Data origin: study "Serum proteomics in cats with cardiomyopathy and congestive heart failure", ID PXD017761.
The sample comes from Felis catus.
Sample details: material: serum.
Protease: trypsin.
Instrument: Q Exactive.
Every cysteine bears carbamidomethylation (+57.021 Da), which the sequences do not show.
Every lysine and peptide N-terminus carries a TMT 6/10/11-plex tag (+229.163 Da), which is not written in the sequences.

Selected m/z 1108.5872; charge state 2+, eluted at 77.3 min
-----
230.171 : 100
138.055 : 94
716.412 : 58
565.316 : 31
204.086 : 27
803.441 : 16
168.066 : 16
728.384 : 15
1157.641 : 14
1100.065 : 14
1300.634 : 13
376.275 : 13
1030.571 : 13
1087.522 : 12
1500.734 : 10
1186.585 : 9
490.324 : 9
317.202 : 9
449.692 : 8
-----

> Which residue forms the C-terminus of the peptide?
K, that is, lysine.

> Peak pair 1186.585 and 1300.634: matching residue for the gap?
A residue mass of 114.043, that of asparagine (N), matches the observed gap of 114.049.

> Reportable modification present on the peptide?
No, none.

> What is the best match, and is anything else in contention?
SFTYSSGQVNLSPENK
Posterior probability: 99%

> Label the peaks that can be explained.
| m/z | ion |
|---|---|
| 230.171 | tag ion |
| 317.202 | b1 |
| 376.275 | y1 |
| 490.324 | y2 |
| 565.316 | b3 |
| 716.412 | y4 |
| 728.384 | b4 |
| 803.441 | y5 |
| 1030.571 | y7 |
| 1087.522 | b8 |
| 1100.065 | p-NH3²⁺ |
| 1186.585 | b9 |
| 1300.634 | b10 |
| 1500.734 | b12 |

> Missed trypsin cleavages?
No site was missed.

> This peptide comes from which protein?
Anaphylatoxin-like domain-containing protein (A0ABI7X0R5), residues 99 to 114.

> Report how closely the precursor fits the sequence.
m/z calculated: 1108.5836. Resulting error: +3.2 ppm.

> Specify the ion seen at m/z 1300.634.
The m/z 1300.634 peak is b10, meaning the first 10 residues (SFTYSSGQVN), charge 1+.